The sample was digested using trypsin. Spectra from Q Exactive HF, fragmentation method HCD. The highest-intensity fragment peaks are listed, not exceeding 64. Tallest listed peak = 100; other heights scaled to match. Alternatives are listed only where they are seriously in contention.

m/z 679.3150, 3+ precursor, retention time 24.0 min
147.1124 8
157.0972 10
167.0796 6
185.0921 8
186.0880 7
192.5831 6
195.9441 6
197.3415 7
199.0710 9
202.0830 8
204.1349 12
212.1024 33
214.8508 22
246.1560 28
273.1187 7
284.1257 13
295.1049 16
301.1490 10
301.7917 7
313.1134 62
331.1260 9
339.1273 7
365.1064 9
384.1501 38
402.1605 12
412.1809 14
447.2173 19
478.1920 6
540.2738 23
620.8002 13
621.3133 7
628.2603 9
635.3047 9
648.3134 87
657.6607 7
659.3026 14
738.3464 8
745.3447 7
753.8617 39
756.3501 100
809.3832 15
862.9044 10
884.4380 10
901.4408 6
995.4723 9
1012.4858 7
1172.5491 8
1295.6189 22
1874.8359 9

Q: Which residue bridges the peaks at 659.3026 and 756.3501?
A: The observed gap, 97.0475, agrees with the residue mass of proline (P), 97.0528.

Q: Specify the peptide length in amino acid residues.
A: The peptide is 20 residues long.

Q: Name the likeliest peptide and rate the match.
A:
  ESNAQPNPGEQKPPDGGEGK, 99%

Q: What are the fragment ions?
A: y1 (147.1124); internal NA (186.0880); b2-H2O (199.0710); internal SN (202.0830); y2 (204.1349); internal PN (212.1024); internal SNA (273.1187); internal PGE (284.1257); b3-H2O (313.1134); b3 (331.1260); b4-H2O (384.1501); b4 (402.1605); internal PGEQ (412.1809); y5 (447.2173); internal PGEQK (540.2738); y13++ (648.3134); y7 (659.3026); y8-H2O (738.3464); y15-NH3++ (745.3447); y15++ (753.8617); y8 (756.3501); y16-NH3++ (809.3832); y9 (884.4380); y10-NH3 (995.4723); y13 (1295.6189)